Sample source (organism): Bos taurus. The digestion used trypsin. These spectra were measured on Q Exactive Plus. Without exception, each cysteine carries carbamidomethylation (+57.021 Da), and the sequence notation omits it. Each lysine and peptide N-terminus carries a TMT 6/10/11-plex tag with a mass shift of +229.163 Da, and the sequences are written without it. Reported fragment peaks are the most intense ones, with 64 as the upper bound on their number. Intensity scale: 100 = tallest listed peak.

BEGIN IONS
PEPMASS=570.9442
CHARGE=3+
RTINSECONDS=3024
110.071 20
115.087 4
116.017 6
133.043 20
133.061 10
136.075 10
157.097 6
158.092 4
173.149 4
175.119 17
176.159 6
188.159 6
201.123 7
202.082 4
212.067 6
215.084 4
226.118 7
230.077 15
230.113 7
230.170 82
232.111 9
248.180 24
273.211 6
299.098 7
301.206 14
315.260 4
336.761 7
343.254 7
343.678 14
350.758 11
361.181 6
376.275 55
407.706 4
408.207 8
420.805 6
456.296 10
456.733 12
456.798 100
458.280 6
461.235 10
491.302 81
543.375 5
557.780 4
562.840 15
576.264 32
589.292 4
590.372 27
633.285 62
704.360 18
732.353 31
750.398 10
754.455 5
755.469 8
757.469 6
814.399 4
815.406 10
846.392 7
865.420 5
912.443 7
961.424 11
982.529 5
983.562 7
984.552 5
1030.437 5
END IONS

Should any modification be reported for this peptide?
Negative.

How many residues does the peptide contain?
Number of residues: 11.

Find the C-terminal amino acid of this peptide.
That is lysine (K).

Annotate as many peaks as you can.
376.28 is y1, 491.30 is y2, 590.37 is y3, 750.40 is y4, 865.42 is y5, 301.21 is b1, 461.24 is b2, 576.26 is b3, 633.29 is b4, 732.35 is b5, 846.39 is b6, 961.42 is b7, 273.21 is a1, 704.36 is a5, 133.04 is immonium C(cam), 230.17 is tag ion

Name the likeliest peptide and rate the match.
ACDGVNDCVDK (very high)

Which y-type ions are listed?
y1, y2, y3, y4 and y5.

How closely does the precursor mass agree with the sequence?
Using the theoretical m/z of 570.9446, one obtains an error of -0.6 ppm.

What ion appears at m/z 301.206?
That peak, m/z 301.206, is b1: the first residue (A), charge 1+.